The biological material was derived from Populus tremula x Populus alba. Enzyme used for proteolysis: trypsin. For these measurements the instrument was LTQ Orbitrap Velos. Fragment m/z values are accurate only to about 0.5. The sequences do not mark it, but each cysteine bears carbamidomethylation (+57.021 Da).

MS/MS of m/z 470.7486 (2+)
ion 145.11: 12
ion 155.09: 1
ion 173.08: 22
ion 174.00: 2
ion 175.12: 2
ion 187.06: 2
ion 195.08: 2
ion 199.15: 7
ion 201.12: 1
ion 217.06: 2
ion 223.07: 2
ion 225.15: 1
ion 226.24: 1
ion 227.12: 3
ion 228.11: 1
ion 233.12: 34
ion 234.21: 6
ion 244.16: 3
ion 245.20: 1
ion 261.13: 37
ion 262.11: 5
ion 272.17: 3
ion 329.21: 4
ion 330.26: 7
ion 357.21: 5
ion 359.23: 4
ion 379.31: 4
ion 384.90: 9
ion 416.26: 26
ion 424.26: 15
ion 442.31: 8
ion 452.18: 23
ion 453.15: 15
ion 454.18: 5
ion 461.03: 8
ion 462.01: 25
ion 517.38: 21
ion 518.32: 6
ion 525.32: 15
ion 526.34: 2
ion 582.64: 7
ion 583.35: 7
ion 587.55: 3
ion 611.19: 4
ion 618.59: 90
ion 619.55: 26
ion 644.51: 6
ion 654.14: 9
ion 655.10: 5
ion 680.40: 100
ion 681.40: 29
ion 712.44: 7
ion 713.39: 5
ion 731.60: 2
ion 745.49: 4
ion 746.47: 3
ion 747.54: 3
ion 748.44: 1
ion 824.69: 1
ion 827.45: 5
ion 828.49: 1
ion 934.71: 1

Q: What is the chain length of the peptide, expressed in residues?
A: Residues: 8.

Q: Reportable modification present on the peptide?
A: None to report.

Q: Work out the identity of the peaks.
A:
175.12  y1
272.17  y2
359.23  y3
416.26  y4
517.38  y5
680.40  y6
827.45  y7
261.13  b2
424.26  b3
525.32  b4
244.16  b2-NH3
233.12  a2
462.01  p-H2O++
518.32  y5 isotope
526.34  b4 isotope
681.40  y6 isotope
828.49  y7 isotope

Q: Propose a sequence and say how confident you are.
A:
- IFYTGSPR, 99%

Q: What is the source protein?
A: Uncharacterized protein (POPTR_005G069800v4, A0ACC0SYG0, Populus trichocarpa), residues 272 to 279 (shared; other genes: 5).

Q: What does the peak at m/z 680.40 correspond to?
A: The signal at m/z 680.40 corresponds to y6, namely the last 6 residues (YTGSPR), charge 1+.

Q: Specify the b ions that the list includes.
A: b2, b3 and b4.

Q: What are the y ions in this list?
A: y1, y2, y3, y4, y5, y6 and y7.